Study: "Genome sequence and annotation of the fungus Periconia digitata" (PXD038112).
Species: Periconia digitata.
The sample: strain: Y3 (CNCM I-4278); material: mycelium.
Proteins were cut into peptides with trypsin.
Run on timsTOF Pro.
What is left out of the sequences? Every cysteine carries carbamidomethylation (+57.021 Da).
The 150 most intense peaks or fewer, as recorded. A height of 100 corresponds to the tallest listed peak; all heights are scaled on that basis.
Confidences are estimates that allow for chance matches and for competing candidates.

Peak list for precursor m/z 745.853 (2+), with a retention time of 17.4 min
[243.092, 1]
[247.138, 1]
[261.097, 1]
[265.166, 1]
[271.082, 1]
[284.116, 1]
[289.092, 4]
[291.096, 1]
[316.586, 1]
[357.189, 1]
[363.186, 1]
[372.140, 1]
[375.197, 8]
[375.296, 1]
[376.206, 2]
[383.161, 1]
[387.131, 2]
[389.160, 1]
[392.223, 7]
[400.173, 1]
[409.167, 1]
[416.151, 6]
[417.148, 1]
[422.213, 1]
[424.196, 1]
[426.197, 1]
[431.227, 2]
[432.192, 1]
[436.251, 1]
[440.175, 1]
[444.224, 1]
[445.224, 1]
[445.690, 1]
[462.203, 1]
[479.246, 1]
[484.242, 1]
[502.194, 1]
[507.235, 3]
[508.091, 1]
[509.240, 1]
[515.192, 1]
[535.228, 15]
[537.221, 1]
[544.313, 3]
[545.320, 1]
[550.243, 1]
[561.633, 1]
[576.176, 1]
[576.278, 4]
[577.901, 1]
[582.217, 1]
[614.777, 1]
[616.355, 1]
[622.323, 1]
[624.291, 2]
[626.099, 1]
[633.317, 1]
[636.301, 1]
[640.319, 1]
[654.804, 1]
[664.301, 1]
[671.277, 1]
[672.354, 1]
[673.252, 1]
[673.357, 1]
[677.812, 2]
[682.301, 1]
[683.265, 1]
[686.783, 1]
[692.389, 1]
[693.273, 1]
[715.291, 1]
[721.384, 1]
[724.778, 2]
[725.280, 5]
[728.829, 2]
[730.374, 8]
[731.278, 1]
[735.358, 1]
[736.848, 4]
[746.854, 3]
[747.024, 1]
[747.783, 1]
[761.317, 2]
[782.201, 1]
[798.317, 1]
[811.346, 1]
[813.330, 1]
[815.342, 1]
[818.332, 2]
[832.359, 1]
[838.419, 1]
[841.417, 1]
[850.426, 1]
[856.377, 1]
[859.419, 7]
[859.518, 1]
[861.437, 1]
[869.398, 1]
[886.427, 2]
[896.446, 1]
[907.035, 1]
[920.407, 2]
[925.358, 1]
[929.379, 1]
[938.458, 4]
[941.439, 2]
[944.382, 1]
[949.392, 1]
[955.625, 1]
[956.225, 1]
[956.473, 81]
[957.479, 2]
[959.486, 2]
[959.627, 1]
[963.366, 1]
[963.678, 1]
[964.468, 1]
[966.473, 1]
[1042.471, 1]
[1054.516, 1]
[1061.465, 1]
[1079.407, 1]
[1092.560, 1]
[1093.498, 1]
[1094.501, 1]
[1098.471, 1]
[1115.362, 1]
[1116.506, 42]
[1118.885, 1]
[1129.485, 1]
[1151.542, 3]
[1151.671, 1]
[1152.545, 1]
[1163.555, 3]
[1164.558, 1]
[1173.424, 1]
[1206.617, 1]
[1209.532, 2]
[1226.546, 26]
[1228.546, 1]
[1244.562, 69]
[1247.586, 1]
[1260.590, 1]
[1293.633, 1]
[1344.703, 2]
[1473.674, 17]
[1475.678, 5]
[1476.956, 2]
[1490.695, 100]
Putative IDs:
- FVQCPEGELQQR: 99%
Chemical formula: C63H99N19O21S | Monoisotopic mass: 1489.6984 Da | Bonds covered: 8 of 11 | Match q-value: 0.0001 | Source protein: RuvB-like helicase (PDIGIT_LOCUS6765, A0A9W4UEV0) | Taxon: Periconia digitata
Explained peaks: 247.138 b2, 261.097 int QC-CO, 289.092 int QC, 357.189 b3-H2O, 375.197 b3, 387.131 int CPE, 431.227 y3, 507.235 a4, 535.228 b4, 544.313 y4, 545.320 y4 13C, 550.243 y9-NH3(2+), 730.374 y6, 736.848 parent-H2O(2+), 761.317 b6, 818.332 b7, 841.417 y7-H2O, 859.419 y7, 929.379 b8-H2O, 938.458 y8-H2O, 956.473 y8, 957.479 y8 13C, 1042.471 b9-H2O, 1098.471 y9-H2O, 1116.506 y9, 1226.546 y10-H2O, 1244.562 y10, 1490.695 parent
Further peaks fit a co-eluting peptide: QAEAQNELWTSSK (2+), giving 721.384 y6, 850.426 y7, 964.468 y8, 1163.555 y10